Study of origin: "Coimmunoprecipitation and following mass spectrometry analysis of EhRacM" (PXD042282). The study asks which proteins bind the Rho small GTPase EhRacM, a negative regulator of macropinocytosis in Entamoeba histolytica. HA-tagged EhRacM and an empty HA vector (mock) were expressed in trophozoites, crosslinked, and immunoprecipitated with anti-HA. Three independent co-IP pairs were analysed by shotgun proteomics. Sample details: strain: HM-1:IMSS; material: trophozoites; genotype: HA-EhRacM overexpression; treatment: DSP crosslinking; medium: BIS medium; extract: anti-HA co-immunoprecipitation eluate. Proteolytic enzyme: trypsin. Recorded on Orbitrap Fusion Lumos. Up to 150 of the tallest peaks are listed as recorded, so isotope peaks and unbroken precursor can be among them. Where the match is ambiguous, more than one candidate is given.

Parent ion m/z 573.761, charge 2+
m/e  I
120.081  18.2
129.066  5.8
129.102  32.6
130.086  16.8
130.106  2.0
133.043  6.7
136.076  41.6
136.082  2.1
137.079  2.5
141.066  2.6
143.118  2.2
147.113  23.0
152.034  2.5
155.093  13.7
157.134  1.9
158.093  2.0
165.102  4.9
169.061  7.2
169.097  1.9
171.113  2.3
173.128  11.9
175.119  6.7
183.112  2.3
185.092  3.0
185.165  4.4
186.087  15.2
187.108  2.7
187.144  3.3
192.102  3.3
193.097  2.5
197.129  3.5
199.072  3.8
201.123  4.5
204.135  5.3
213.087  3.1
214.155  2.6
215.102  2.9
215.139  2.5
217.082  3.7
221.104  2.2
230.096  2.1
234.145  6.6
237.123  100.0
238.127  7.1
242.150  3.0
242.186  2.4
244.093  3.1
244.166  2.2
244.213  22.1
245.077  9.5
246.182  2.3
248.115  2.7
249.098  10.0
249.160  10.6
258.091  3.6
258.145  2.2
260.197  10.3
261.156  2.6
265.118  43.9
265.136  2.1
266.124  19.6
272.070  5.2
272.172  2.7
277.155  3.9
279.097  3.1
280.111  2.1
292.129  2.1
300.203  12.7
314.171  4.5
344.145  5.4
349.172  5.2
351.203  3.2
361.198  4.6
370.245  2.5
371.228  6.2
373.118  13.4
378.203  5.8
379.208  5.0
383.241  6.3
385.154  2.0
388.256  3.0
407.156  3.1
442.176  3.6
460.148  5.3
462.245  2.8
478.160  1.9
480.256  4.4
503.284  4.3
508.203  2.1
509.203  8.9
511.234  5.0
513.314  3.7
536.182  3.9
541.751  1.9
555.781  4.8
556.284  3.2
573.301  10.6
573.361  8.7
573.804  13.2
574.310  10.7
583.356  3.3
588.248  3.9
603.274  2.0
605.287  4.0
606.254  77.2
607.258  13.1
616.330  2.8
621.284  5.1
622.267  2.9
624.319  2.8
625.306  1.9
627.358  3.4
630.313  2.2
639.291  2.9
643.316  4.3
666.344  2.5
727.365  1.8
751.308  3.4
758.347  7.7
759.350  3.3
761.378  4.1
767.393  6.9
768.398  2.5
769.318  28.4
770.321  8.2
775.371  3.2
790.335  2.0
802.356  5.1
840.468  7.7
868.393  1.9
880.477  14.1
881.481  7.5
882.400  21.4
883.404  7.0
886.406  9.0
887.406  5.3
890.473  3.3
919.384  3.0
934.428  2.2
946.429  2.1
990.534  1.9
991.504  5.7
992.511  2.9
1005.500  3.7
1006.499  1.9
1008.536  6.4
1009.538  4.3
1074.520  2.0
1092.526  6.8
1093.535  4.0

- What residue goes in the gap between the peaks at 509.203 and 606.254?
  Taking the difference yields 97.051, in agreement with proline (P), residue mass 97.053.

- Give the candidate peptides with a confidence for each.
  TYLYPC[Carbamidomethyl]DSK
Confidence: 0.99

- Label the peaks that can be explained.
  147.11 y1; 234.15 y2; 349.17 y3; 509.20 y4; 606.25 y5; 769.32 y6; 882.40 y7; 265.12 b2; 378.20 b3; 129.10 y1-18; 130.09 y1-17; 588.25 y5-18; 751.31 y6-18; 237.12 a2; 230.10 internal PC[Carbamidomethyl]-28; 249.16 internal YL-28; 258.09 internal PC[Carbamidomethyl]; 277.16 internal YL; 373.12 internal PC[Carbamidomethyl]D; 460.15 internal PC[Carbamidomethyl]DS; 536.18 internal YPC[Carbamidomethyl]D; 133.04 imm. C(cam); 136.08 imm. Y; 130.11 y1-18 isotope; 137.08 imm. Y isotope; 238.13 a2 isotope; 607.26 y5 isotope; 770.32 y6 isotope; 883.40 y7 isotope

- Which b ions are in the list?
  b2 and b3.

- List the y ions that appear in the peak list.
  y1, y2, y3, y4, y5, y6 and y7.